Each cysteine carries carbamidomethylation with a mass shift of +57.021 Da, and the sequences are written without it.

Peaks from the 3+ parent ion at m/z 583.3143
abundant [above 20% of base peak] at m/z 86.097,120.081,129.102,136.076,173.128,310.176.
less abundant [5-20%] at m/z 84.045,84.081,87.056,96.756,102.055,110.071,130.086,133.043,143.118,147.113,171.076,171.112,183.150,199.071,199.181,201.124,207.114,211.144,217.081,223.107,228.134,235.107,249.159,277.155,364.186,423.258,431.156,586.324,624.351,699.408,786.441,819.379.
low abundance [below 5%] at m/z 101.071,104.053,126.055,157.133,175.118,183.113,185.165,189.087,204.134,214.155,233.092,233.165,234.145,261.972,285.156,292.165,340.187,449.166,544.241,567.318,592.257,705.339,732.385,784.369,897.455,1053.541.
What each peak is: 147.113 (y1 +K) | 234.145 (y2 +S) | 567.318 (y5 +PVH) | 624.351 (y6 +G) | 784.369 (y7 +C) | 897.455 (y8 +L) | 1053.541 (y10 +GV) | 732.385 (y14^2) | 171.112 (b2 +IG) | 285.156 (b3 +N) | 129.102 (y1-H2O) | 130.086 (y1-NH3) | 143.118 (a2) | 228.134 (AGV internal) | 340.187 (PLE internal) | 84.045 (Imm-E-H2O) | 84.081 (Imm-K-NH3) | 86.097 (Imm-L/I) | 87.056 (Imm-N) | 102.055 (Imm-E) | 110.071 (Imm-H) | 133.043 (Imm-C(cam))
Peptide matches:
1. IGNPLEAGVLCGPVHSK | 0.90
Modified residues: only the fixed ones; Chemical formula: C76H126N22O23S; Calculated mass: 1746.9087 Da; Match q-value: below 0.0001; Source protein: aldehyde dehydrogenase (NAD(+)) (TRIADDRAFT_35608, B3RRD4); Position in protein: 328-344
Likely co-fragmented peptide: ESYSIYIYK/2 at m/z 583.29, with 217.081 (b2) | 310.176 (y2) | 423.258 (y3) | 586.324 (y4) | 699.408 (y5) | 786.441 (y6)

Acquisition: Organism: Trichoplax sp. H2. Sample details: material: whole animals. Digested with trypsin. Instrument: Q Exactive; fragmentation: HCD.